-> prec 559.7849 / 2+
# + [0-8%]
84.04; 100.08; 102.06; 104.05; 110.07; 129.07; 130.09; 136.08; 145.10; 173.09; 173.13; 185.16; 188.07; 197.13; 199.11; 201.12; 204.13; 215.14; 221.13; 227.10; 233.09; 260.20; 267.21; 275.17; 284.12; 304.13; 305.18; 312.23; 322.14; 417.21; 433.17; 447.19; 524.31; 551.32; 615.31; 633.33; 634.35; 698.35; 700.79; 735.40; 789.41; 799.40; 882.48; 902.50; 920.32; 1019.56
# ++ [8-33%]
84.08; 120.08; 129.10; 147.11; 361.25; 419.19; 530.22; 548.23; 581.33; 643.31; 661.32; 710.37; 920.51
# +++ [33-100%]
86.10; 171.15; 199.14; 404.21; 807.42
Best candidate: ATFTM(+15.99)FVTGK [strong, 90%]
Modifications: oxidation on M5 | Chemical formula: C51H79N11O15S | Calculated mass: 1117.5478 Da | Matched intensity: 14% | Neutral mass: 1117.555 Da | Residues whose order the peaks leave open: A1-T2, F6-V7
Peak assignments: 147.11 (y1), 204.13 (y2), 305.18 (y3), 551.32 (y5), 698.35 (y6), 799.40 (y7), 173.09 (b2), 129.10 (y1-18), 130.09 (y1-17), 735.40 (y7-64), 882.48 (y8-64), 145.10 (a2), 84.08 (Imm-K-17), 104.05 (Imm-M), 120.08 (Imm-F)
Probably mixed in: VVIPEGYTIK (2+), giving 199.14 (b2), 260.20 (y2), 312.23 (b3), 361.25 (y3), 524.31 (y4), 581.33 (y5), 710.37 (y6), 807.42 (y7), 920.51 (y8)

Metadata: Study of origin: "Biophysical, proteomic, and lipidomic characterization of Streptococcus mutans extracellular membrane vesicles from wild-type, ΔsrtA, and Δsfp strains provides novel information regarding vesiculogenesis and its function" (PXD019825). Derived from Streptococcus mutans serotype C. Digestion was done with trypsin. The instrument in this experiment was Q Exactive HF.